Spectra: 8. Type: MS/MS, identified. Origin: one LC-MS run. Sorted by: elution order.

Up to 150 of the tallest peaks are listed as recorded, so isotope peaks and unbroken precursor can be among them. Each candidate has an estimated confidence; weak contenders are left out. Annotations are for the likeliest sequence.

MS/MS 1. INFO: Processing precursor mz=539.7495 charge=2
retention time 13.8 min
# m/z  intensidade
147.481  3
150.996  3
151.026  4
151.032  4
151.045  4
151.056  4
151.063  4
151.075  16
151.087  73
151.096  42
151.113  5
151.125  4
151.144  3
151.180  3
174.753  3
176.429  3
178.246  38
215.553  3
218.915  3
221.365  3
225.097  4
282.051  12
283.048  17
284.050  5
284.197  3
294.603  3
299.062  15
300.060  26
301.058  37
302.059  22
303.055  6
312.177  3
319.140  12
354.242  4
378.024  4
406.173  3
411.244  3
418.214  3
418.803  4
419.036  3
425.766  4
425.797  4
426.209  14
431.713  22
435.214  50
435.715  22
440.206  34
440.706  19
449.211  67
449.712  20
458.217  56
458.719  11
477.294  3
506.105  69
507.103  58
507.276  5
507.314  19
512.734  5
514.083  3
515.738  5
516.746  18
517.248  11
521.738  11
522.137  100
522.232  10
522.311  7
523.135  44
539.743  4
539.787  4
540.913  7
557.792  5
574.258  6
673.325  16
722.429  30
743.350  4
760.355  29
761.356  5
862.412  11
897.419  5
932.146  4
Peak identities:
319.140	y2
406.173	y3
862.412	y7
431.713	y7^2
574.258	b5
673.325	b6
760.355	b7
897.419	b8
449.211	b8^2
440.206	b8-H2O^2
440.706	b8-H2O^2 iso1
449.712	b8^2 iso1
761.356	b7 iso1
Best match: SENSRVSHY
Chance of being right: 98%
Competing matches: none

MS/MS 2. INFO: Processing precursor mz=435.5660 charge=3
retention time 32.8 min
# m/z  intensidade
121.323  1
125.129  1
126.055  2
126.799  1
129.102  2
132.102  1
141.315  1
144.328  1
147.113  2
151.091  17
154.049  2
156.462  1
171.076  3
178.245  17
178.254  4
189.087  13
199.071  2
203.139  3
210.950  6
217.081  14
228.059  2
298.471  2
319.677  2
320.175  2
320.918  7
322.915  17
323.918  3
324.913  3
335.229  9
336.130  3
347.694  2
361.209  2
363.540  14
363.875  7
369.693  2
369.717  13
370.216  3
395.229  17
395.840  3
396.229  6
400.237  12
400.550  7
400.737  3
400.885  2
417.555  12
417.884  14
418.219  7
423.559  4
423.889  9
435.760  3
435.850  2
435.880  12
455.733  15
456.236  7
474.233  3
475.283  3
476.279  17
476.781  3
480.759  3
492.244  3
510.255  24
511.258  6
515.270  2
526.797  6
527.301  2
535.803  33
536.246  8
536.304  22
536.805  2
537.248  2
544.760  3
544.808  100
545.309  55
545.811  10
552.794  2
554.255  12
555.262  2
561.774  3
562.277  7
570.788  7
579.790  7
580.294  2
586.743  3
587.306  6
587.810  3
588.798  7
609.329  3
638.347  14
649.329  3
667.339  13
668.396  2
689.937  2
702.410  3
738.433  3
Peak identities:
147.113	y1
395.229	y3
510.255	y4
638.347	y5
319.677	y5^2
476.279	y8^2
544.808	y9^2
363.540	y9^3
609.329	y10^2
217.081	b2
554.255	b5
667.339	b6
455.733	b8^2
579.790	b10^2
129.102	y1-H2O
492.244	y4-H2O
535.803	y9-H2O^2
199.071	b2-H2O
336.130	b3-H2O
536.246	b5-H2O
649.329	b6-H2O
570.788	b10-H2O^2
189.087	a2
363.875	y9^3 iso1
396.229	y3 iso1
456.236	b8^2 iso1
476.781	y8^2 iso1
511.258	y4 iso1
536.304	y9-H2O^2 iso1
536.805	y9-H2O^2 iso2
537.248	b5-H2O iso1
545.309	y9^2 iso1
545.811	y9^2 iso2
555.262	b5 iso1
580.294	b10^2 iso1
Best match: SEHSIIKDFTK
Chance of being right: 99%
Competing matches: none

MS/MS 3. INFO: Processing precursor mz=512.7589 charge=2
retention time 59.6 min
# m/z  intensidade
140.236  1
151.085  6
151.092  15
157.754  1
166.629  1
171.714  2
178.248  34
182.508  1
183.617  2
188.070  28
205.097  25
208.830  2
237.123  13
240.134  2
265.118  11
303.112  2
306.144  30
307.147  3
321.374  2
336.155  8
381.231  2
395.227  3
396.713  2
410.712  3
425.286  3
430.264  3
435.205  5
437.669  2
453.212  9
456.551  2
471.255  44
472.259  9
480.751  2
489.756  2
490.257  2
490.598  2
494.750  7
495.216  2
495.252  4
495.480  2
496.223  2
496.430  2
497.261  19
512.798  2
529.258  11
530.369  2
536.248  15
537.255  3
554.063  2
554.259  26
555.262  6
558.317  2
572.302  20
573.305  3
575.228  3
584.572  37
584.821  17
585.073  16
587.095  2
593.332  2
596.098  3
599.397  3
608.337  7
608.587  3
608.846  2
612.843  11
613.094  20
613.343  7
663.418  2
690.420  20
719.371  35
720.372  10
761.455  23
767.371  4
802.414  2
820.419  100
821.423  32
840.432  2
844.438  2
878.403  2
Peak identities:
205.097	y1
306.144	y2
453.212	y3
554.259	y4
767.371	y7
471.255	b5
572.302	b6
719.371	b7
820.419	b8
410.712	b8^2
435.205	y3-H2O
536.248	y4-H2O
878.403	y8-H2O
240.134	b2-H2O
802.414	b8-H2O
307.147	y2 iso1
472.259	b5 iso1
537.255	y4-H2O iso1
555.262	y4 iso1
573.305	b6 iso1
720.372	b7 iso1
821.423	b8 iso1
Best match: KEGGVTFTW
Chance of being right: 99%
Competing matches: none

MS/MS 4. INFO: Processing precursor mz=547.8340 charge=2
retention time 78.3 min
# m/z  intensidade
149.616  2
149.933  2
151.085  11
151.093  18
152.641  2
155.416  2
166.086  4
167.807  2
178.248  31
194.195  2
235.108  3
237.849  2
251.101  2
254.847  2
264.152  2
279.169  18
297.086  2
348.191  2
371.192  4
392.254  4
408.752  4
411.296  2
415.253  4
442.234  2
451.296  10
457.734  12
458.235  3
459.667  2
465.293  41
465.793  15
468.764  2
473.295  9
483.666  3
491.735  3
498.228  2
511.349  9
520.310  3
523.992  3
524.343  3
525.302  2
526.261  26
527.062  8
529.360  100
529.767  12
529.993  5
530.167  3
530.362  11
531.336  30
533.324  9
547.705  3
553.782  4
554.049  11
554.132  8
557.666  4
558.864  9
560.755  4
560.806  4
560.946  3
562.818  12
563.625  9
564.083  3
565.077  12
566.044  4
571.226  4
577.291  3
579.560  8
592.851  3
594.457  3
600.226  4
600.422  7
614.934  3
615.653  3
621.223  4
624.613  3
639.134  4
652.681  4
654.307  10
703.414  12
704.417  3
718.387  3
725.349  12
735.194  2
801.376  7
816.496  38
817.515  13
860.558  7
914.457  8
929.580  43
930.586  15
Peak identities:
166.086	y1
279.169	y2
392.254	y3
860.558	y7
235.108	b2
348.191	b3
703.414	b6
816.496	b7
408.752	b7^2
929.580	b8
465.293	b8^2
465.793	b8^2 iso1
704.417	b6 iso1
930.586	b8 iso1
Best match: AYLKQVLLF
Chance of being right: 99%
Competing matches: none

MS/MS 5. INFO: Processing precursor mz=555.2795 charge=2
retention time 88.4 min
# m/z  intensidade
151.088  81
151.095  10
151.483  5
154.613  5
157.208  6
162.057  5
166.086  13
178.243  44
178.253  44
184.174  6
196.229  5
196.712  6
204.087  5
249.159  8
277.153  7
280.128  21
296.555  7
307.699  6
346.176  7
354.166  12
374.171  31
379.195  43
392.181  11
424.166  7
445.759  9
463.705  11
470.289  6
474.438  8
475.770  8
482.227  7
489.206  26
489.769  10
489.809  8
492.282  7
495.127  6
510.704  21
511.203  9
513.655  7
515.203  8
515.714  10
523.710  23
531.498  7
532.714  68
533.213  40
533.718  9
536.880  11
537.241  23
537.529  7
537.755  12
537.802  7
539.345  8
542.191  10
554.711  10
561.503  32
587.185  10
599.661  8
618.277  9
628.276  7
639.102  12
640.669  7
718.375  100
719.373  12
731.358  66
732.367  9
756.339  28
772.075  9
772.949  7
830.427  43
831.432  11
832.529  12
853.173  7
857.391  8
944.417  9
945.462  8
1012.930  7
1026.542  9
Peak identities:
166.086	y1
280.128	y2
379.195	y3
492.282	y4
718.375	y6
392.181	b3
618.277	b5
731.358	b6
830.427	b7
374.171	b3-H2O
719.373	y6 iso1
732.367	b6 iso1
831.432	b7 iso1
Best match: EYVPEIVNF
Chance of being right: 99%
Competing matches: none

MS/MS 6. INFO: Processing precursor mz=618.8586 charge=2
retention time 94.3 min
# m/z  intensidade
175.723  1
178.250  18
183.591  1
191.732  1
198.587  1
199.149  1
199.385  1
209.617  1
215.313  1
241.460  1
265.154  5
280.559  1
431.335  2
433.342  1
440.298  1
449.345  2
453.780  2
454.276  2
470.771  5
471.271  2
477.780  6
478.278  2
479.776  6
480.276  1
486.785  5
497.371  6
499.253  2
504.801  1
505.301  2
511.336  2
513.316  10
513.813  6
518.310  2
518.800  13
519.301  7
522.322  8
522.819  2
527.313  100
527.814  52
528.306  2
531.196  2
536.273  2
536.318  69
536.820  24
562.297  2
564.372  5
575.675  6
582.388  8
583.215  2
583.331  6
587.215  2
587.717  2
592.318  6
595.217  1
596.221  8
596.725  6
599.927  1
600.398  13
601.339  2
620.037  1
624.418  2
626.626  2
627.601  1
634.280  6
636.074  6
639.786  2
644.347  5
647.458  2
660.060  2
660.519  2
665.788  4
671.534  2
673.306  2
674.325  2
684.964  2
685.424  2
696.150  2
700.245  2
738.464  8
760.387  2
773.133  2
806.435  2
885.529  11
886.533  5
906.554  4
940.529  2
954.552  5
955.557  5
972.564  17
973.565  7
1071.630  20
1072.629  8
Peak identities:
265.154	y2
499.253	y4
440.298	b4
511.336	b5
624.418	b6
738.464	b7
885.529	b8
972.564	b9
486.785	b9^2
1071.630	b10
536.318	b10^2
954.552	b9-H2O
477.780	b9-H2O^2
527.313	b10-H2O^2
478.278	b9-H2O^2 iso1
527.814	b10-H2O^2 iso1
536.820	b10^2 iso1
886.533	b8 iso1
955.557	b9-H2O iso1
973.565	b9 iso1
1072.629	b10 iso1
Best match: RLGLALNFSVF
Chance of being right: 99%
Competing matches: none

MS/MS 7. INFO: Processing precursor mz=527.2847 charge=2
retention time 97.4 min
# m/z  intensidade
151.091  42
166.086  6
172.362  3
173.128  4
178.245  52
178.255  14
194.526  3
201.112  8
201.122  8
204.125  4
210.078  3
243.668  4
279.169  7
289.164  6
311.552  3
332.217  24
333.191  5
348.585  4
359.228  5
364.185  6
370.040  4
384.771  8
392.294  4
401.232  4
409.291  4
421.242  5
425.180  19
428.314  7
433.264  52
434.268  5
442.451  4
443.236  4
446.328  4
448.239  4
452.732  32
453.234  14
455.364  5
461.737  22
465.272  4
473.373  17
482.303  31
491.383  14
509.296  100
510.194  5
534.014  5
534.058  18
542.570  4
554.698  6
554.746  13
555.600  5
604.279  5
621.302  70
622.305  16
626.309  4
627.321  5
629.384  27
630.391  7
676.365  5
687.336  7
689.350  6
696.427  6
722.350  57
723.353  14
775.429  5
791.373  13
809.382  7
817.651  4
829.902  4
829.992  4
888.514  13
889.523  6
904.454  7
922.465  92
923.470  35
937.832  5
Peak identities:
332.217	y3
433.264	y4
629.384	y6
425.180	b3
621.302	b5
722.350	b6
809.382	b7
922.465	b8
604.279	b5-NH3
791.373	b7-H2O
904.454	b8-H2O
434.268	y4 iso1
622.305	b5 iso1
630.391	y6 iso1
723.353	b6 iso1
923.470	b8 iso1
Best match: FYNPVTSLL
Chance of being right: 99%
Competing matches: none

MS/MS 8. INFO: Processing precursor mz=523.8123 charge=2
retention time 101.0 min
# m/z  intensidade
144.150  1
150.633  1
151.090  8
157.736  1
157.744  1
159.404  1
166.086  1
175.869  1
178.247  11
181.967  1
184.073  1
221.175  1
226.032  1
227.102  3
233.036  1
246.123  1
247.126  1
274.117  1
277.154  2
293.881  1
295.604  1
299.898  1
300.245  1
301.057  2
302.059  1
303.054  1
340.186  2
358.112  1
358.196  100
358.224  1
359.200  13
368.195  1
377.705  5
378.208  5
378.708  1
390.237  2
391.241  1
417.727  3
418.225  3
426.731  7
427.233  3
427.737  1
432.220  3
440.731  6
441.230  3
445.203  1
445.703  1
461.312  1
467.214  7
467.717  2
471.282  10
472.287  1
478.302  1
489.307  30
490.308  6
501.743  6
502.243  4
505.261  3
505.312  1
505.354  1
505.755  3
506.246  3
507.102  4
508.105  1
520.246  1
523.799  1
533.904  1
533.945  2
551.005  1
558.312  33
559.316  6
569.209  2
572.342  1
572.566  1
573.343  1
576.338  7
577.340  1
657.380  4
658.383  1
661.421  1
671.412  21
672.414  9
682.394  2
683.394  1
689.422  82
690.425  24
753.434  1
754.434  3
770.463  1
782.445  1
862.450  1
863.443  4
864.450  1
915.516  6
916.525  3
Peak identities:
358.196	y3
471.282	y4
558.312	y5
657.380	y6
770.463	y7
277.154	b2
390.237	b3
489.307	b4
576.338	b5
689.422	b6
915.516	b8
340.186	y3-H2O
671.412	b6-H2O
461.312	a4
227.102	internal PE
359.200	y3 iso1
391.241	b3 iso1
472.287	y4 iso1
490.308	b4 iso1
559.316	y5 iso1
577.340	b5 iso1
658.383	y6 iso1
672.414	b6-H2O iso1
690.425	b6 iso1
916.525	b8 iso1
Best match: IYLVSIPEL
Chance of being right: 99%
Competing matches: none

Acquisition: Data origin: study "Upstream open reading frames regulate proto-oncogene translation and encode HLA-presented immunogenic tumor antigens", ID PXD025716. Species: Homo sapiens. Experimental condition: material: CD34-enriched hematopoietic progenitor cells from mobilized blood; clinical group: benign (no hematological malignancy); extract: HLA class I peptides (W6/32 immunoaffinity); method: nano-LC-MS/MS, Orbitrap Fusion Lumos, CID, positive. The peptides were measured without protease digestion. MS/MS fragmentation: CID.